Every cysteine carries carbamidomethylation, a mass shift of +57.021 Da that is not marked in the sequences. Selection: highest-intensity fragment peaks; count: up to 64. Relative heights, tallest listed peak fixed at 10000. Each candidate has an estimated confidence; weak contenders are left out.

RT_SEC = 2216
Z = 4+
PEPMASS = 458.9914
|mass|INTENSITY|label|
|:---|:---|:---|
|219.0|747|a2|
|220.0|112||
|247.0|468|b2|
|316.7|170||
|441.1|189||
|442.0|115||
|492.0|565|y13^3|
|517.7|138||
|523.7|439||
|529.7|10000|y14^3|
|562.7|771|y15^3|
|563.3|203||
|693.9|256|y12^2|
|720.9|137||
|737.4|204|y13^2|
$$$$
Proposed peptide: FVLSSGKFYGDLEKDK - 90%
Calculated monoisotopic mass: 1831.9356 Da | Error: +0.5 ppm | Explained intensity: 90% | Protein: Calreticulin (Calr, P14211) | Organism: Mus musculus | Neutral mass: 1831.936 Da

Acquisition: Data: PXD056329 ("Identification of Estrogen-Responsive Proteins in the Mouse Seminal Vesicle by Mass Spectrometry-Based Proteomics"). The sample originates from Mus musculus. The study seeks protein biomarkers of estrogenicity in male mice by comparing seminal vesicles of orchidectomized mice treated with 17β-estradiol versus corn oil vehicle for five days. Individual seminal vesicles were analysed by label-free shotgun proteomics with two technical repeats per sample. Sample conditions: strain: CD-1; material: seminal vesicle; health: orchidectomized; treatment: vehicle (corn oil); time: 5 days daily injection, 24 h after last dose. For digestion, trypsin was used. Instrument | LTQ Orbitrap Velos. MS2 resolution: low (0.5 m/z tolerance).